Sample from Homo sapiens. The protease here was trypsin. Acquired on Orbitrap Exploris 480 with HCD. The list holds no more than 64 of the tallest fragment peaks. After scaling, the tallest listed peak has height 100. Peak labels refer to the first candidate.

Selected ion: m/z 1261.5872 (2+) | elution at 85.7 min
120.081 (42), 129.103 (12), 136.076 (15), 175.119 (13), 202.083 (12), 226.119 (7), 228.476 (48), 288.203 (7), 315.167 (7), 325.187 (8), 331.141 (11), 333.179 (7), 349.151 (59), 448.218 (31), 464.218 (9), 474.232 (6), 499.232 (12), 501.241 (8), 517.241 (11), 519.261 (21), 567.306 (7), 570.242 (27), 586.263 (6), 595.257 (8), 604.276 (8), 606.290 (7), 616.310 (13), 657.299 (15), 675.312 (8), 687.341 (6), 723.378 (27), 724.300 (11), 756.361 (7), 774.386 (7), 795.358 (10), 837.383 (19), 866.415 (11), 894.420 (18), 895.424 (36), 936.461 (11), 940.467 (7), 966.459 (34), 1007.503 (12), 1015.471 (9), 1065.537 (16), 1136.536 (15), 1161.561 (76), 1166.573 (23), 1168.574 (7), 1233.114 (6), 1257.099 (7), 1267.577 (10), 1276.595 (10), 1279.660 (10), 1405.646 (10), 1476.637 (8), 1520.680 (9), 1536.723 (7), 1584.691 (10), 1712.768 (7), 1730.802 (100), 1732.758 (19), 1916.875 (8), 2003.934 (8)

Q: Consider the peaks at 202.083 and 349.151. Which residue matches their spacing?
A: Difference 147.068, in line with phenylalanine (F) (residue mass 147.068).

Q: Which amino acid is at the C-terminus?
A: Lysine, K.

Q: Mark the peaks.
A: imm F at 120.081, y(1)-H2O at 129.103, b(2) at 202.083, int PQ at 226.119, y(3)-H2O at 315.167, int PQV at 325.187, b(3)-H2O at 331.141, y(3) at 333.179, b(3) at 349.151, b(4) at 448.218, y(4) at 464.218, b(5)-H2O at 501.241, b(5) at 519.261, int PLDED at 570.242, y(5) at 595.257, b(6) at 606.290, b(7)-H2O at 675.312, y(6) at 724.300, b(8)-H2O at 774.386, y(7) at 837.383, y(8) at 936.461, y(10) at 1161.561, y(11) at 1276.595, y(12) at 1405.646, y(13) at 1520.680, y(15)-H2O at 1712.768, y(15) at 1730.802, y(17) at 1916.875, y(18) at 2003.934

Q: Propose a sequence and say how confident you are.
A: NSFVASSVPLDEDPQVIEMMADK
P(correct): 0.99
Close rivals: -

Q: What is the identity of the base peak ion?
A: The identity of the m/z 1730.802 peak is y(15): the last 15 residues (PLDEDPQVIEMMADK), charge 1+.

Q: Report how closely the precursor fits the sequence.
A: We calculate m/z 1261.5931, so the error is -4.7 ppm.

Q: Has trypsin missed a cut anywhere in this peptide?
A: Missed sites: 0.

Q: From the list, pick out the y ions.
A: y3, y4, y5, y6, y7, y8, y10, y11, y12, y13, y15, y17 and y18.